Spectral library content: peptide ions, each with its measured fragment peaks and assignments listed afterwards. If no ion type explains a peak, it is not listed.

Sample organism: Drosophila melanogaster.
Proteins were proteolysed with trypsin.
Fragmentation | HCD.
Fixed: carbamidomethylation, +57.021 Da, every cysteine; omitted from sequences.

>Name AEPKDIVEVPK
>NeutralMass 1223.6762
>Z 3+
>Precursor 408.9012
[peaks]
102.056 (rel. int. 0.23) [Imm-E];
129.103 (rel. int. 1.00) [y1-H2O+];
130.087 (rel. int. 0.08) [y1-NH3+];
147.113 (rel. int. 0.16) [y1+];
173.093 (rel. int. 0.46) [a2+];
201.088 (rel. int. 0.19) [b2+];
226.156 (rel. int. 0.20) [y2-H2O+];
244.167 (rel. int. 0.53) [y2+];
328.188 (rel. int. 0.04) [internal-DIV];
341.183 (rel. int. 0.07) [internal-PKD];
343.235 (rel. int. 0.07) [y3+];
454.269 (rel. int. 0.11) [y4-H2O+];
457.231 (rel. int. 0.09) [internal-DIVE];
472.278 (rel. int. 0.11) [y4+];
512.809 (rel. int. 0.08) [y9++];
541.263 (rel. int. 0.04) [b5+];
553.337 (rel. int. 0.04) [y5-H2O+];
571.347 (rel. int. 0.05) [y5+];
654.347 (rel. int. 0.09) [b6+];
682.380 (rel. int. 0.06) [internal-PKDIVE];
781.449 (rel. int. 0.08) [y7-H2O+];
799.460 (rel. int. 0.16) [y7+];
927.558 (rel. int. 0.05) [y8+]
$$$$
Confidence: 99%

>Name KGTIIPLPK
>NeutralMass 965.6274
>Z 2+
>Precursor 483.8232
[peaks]
101.108 (rel. int. 0.06) [a1+];
129.103 (rel. int. 0.51) [y1-H2O+];
130.087 (rel. int. 0.04) [y1-NH3+];
147.114 (rel. int. 0.14) [y1+];
168.114 (rel. int. 0.02) [b2-H2O+];
169.098 (rel. int. 0.03) [b2-NH3+];
183.150 (rel. int. 0.03) [internal-IP-CO];
186.125 (rel. int. 0.07) [b2+];
211.145 (rel. int. 0.05) [internal-IP];
215.140 (rel. int. 0.02) [internal-TI];
226.156 (rel. int. 0.21) [y2-H2O+];
227.140 (rel. int. 0.02) [y2-NH3+];
244.167 (rel. int. 1.00) [y2+];
254.151 (rel. int. 0.04) [internal-GTI-H2O];
270.146 (rel. int. 0.02) [b3-NH3+];
272.162 (rel. int. 0.05) [internal-GTI];
287.173 (rel. int. 0.02) [b3+];
324.230 (rel. int. 0.02) [internal-IIP];
339.241 (rel. int. 0.02) [y3-H2O+];
357.251 (rel. int. 0.05) [y3+];
372.262 (rel. int. 0.03) [a4+];
382.247 (rel. int. 0.02) [b4-H2O+];
383.229 (rel. int. 0.03) [b4-NH3+];
385.246 (rel. int. 0.05) [internal-GTII];
400.258 (rel. int. 0.05) [b4+];
454.304 (rel. int. 0.31) [y4+];
474.817 (rel. int. 0.03) [prec-H2O++];
475.312 (rel. int. 0.04) [prec-NH3++];
495.331 (rel. int. 0.07) [b5-H2O+];
496.314 (rel. int. 0.04) [b5-NH3+];
513.342 (rel. int. 0.23) [b5+];
567.390 (rel. int. 0.09) [y5+];
582.400 (rel. int. 0.04) [a6+];
592.385 (rel. int. 0.02) [b6-H2O+];
593.371 (rel. int. 0.02) [b6-NH3+];
610.395 (rel. int. 0.10) [b6+];
680.473 (rel. int. 0.04) [y6+];
695.485 (rel. int. 0.11) [a7+];
705.469 (rel. int. 0.07) [b7-H2O+];
706.456 (rel. int. 0.03) [b7-NH3+];
723.480 (rel. int. 0.36) [b7+];
781.522 (rel. int. 0.07) [y7+];
820.536 (rel. int. 0.03) [b8+];
838.544 (rel. int. 0.30) [y8+]
$$$$
Confidence: 99%

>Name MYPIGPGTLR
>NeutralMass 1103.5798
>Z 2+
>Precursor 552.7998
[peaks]
104.054 (rel. int. 0.09) [Imm-M];
136.076 (rel. int. 0.14) [Imm-Y];
158.093 (rel. int. 0.01) [y1-NH3+];
171.114 (rel. int. 0.01) [internal-IG];
175.120 (rel. int. 0.08) [y1+];
183.150 (rel. int. 0.58) [internal-PI-CO];
211.145 (rel. int. 0.19) [internal-PI];
267.117 (rel. int. 0.52) [a2+];
268.167 (rel. int. 0.07) [internal-PIG];
295.112 (rel. int. 0.09) [b2+];
392.166 (rel. int. 0.03) [b3+];
405.747 (rel. int. 0.16) [y8++];
446.276 (rel. int. 0.01) [y4+];
487.279 (rel. int. 0.01) [y9++];
543.327 (rel. int. 0.17) [y5+];
582.337 (rel. int. 0.02) [y6-H2O+];
583.320 (rel. int. 0.03) [y6-NH3+];
600.349 (rel. int. 1.00) [y6+];
713.434 (rel. int. 0.24) [y7+];
792.477 (rel. int. 0.02) [y8-H2O+];
793.465 (rel. int. 0.02) [y8-NH3+];
810.487 (rel. int. 0.82) [y8+];
973.548 (rel. int. 0.03) [y9+]
$$$$
Confidence: 99%